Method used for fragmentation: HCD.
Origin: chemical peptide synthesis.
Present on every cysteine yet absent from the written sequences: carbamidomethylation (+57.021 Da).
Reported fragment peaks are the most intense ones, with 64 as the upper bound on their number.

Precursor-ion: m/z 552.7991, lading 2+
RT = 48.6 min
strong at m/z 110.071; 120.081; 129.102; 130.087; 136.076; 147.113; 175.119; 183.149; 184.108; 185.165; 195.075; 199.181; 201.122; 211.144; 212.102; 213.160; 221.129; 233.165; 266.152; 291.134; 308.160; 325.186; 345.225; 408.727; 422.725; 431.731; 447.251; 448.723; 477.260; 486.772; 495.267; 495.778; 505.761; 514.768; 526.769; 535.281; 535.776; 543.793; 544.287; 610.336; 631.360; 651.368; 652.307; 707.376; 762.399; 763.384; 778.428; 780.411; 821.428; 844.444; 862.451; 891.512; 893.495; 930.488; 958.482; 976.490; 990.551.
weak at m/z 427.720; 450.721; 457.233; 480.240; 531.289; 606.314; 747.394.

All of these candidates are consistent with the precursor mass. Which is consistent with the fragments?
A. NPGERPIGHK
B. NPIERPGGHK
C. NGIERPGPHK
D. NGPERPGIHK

B - NPIERPGGHK.

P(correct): 0.99
Explained peaks:
m/z 110.071: imm. H
m/z 129.102: y1-18
m/z 130.087: y1-17
m/z 147.113: y1
m/z 183.149: internal-PI-28
m/z 184.108: a2
m/z 195.075: b2-17
m/z 211.144: internal-PI
m/z 212.102: b2
m/z 308.160: b3-17
m/z 325.186: b3
m/z 447.251: y8(2+)
m/z 486.772: y9-18(2+)
m/z 495.267: y5
m/z 495.778: y9(2+)
m/z 543.793: precursor-18(2+)
m/z 544.287: precursor-17(2+)
m/z 610.336: b5
m/z 651.368: y6
m/z 707.376: b6
m/z 762.399: y7-18
m/z 763.384: y7-17
m/z 780.411: y7
m/z 821.428: b8
m/z 893.495: y8
m/z 930.488: a9
m/z 958.482: b9
m/z 990.551: y9